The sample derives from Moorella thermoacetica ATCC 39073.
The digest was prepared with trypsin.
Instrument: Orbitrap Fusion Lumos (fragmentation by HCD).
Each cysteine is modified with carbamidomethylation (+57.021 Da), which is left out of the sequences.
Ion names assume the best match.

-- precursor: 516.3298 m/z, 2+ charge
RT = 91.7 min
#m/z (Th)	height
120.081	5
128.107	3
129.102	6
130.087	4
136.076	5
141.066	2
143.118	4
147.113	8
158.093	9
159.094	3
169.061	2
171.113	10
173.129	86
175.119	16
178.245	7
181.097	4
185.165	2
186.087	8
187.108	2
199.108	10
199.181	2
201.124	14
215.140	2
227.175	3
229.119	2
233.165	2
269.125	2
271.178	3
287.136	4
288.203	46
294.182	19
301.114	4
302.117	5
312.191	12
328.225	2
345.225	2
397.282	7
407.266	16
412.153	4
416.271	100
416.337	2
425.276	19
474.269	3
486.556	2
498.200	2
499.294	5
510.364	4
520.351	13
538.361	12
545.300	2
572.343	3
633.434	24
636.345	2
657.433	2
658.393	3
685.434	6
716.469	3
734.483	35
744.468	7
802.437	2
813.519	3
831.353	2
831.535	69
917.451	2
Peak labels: 120.08 [Imm-F], 129.10 [y(1)-18], 130.09 [y(1)-17], 147.11 [y(1)], 171.11 [internal-PT-28], 173.13 [a(2)], 181.10 [internal-PT-18], 199.11 [internal-PT], 199.18 [internal-LI-28], 201.12 [b(2)], 215.14 [internal-TL], 227.18 [internal-LI], 294.18 [y(2)], 312.19 [internal-IPT], 328.23 [internal-TLI], 407.27 [y(3)], 416.27 [y(7)(2+)], 425.28 [internal-IPTL], 520.35 [y(4)], 538.36 [internal-PTLIL], 633.43 [y(5)], 685.43 [internal-PTLILF], 716.47 [y(6)-18], 734.48 [y(6)], 813.52 [y(7)-18], 831.54 [y(7)]
Peptide: SIPTLILFK
How sure: 0.99
Molecular formula: C51H86N10O12; Mass error: +2.3 ppm; Share of listed intensity explained: 73%; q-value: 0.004; Precursor neutral mass: 1030.645 Da; Order not fixed by the main ion series: S1-I2